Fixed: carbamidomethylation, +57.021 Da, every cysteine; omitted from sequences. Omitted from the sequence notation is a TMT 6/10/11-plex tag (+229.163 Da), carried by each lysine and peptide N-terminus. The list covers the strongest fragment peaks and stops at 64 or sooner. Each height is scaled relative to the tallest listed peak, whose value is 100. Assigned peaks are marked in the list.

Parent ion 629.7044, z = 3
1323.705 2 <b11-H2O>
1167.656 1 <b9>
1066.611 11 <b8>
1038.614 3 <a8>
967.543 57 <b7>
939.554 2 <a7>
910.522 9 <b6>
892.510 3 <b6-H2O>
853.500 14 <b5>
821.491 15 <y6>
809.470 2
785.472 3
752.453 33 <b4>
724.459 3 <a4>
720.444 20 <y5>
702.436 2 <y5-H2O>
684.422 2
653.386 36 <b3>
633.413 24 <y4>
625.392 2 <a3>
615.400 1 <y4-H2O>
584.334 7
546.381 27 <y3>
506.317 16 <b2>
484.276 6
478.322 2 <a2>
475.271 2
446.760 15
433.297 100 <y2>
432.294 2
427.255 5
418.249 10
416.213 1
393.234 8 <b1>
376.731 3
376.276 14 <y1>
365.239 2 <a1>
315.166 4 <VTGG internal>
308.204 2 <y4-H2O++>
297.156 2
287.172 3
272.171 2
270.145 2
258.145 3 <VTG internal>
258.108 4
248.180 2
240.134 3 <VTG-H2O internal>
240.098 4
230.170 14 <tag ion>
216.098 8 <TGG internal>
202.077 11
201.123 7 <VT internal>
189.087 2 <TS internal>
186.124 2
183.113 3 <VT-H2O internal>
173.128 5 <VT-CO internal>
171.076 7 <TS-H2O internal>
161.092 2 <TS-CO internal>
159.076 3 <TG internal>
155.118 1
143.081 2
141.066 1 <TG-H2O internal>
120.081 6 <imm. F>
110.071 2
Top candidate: YIFVTGGVTSSLGK (confidence 0.99)
Formula: C82[13C]8H145N17[15N]2O24
Monoisotopic mass: 1886.0919 Da
Precursor mass error: -0.3 ppm

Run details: In terms of species, the sample is from Chryseobacterium sp. P567. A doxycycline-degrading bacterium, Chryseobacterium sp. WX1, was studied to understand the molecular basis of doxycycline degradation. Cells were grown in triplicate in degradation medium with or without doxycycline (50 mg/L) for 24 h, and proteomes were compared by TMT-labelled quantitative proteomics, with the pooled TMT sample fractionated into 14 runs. The sample: strain: WX1; material: cells; time: 24 h; medium: doxycycline degradation medium. Digestion: trypsin. Fragmentation: HCD; instrument: Orbitrap Exploris 480.